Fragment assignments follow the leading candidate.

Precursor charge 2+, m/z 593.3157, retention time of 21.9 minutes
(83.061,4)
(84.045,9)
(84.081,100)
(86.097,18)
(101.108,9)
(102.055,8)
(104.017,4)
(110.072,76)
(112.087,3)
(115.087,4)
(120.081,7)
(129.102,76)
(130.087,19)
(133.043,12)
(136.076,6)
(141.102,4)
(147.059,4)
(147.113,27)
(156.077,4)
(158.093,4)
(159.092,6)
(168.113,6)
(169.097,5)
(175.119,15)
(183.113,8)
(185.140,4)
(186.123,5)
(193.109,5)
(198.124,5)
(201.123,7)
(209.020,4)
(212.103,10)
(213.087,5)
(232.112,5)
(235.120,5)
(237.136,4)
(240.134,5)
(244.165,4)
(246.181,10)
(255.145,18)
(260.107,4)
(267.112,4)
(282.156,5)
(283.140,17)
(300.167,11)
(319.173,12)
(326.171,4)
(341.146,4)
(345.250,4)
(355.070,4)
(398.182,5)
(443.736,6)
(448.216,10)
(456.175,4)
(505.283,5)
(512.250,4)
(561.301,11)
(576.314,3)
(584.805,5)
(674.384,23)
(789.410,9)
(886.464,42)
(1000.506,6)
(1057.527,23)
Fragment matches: y_1+ +R at 175.119, y_3+ +SG at 319.173, y_4+ +E at 448.216, y_5+ +L at 561.301, y_6+ +L at 674.384, y_7+ +D at 789.410, y_8+ +P at 886.464, y_8++ at 443.736, y_9+ +N at 1000.506, y_10+ +G at 1057.527, b_2+ +KG at 186.123, b_3+ +N at 300.167, b_5+ +PD at 512.250, y_1-NH3+ at 158.093, b_2-H2O+ at 168.113, b_2-NH3+ at 169.097, b_3-H2O+ at 282.156, b_3-NH3+ at 283.140, a_1+ at 101.108, precursor-NH3++ at 584.805, int PDL at 326.171, E-H2O immonium at 84.045, K-NH3 immonium at 84.081, L/I immonium at 86.097, E immonium at 102.055, R-NH3 immonium at 112.087
Call: KGNPDLLESGR
Estimated confidence: near certain
Other contenders: n/a
Formula: C49H84N16O18; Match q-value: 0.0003; Protein's organism: Trichuris suis; Observed mass: 1184.617 Da; Stretches of unproven order: S9-G10

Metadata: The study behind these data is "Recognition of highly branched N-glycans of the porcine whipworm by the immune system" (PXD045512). Source species: Trichuris suis. The sample was digested using trypsin. MS/MS acquired on Q Exactive.